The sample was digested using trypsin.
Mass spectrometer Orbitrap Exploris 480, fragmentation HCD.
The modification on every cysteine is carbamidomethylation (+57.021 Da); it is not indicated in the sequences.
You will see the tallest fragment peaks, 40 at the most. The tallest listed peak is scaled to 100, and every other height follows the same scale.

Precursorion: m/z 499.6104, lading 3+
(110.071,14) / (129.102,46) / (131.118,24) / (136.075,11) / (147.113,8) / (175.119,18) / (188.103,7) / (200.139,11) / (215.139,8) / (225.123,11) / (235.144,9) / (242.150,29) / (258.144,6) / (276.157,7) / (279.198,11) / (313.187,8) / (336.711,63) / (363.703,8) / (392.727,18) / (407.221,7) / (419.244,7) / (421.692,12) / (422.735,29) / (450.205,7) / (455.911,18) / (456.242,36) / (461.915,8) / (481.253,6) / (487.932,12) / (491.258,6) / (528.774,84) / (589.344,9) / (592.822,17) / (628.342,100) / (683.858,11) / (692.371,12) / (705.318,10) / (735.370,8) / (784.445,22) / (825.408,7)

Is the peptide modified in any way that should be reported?
Yes, this peptide has deamidation on N6.

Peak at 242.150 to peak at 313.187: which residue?
The spacing of 71.037 matches alanine (A), whose residue mass is 71.037.

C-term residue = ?
Arginine, i.e. R.

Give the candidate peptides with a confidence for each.
LQAKPN(deam)GDDRLLR
Conf.: 98%

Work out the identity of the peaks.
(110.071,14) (?) / (129.102,46) (?) / (131.118,24) (?) / (136.075,11) (?) / (147.113,8) (?) / (175.119,18) (y1+) / (188.103,7) (?) / (200.139,11) (internal AK) / (215.139,8) (?) / (225.123,11) (b2-NH3+) / (235.144,9) (?) / (242.150,29) (b2+) / (258.144,6) (?) / (276.157,7) (?) / (279.198,11) (y4++) / (313.187,8) (b3+) / (336.711,63) (y5++) / (363.703,8) (?) / (392.727,18) (?) / (407.221,7) (?) / (419.244,7) (?) / (421.692,12) (?) / (422.735,29) (y7++) / (450.205,7) (?) / (455.911,18) (?) / (456.242,36) (?) / (461.915,8) (y12+++) / (481.253,6) (?) / (487.932,12) (?) / (491.258,6) (?) / (528.774,84) (y9++) / (589.344,9) (?) / (592.822,17) (y10++) / (628.342,100) (y11++) / (683.858,11) (y12-NH3++) / (692.371,12) (y12++) / (705.318,10) (?) / (735.370,8) (?) / (784.445,22) (?) / (825.408,7) (b8+)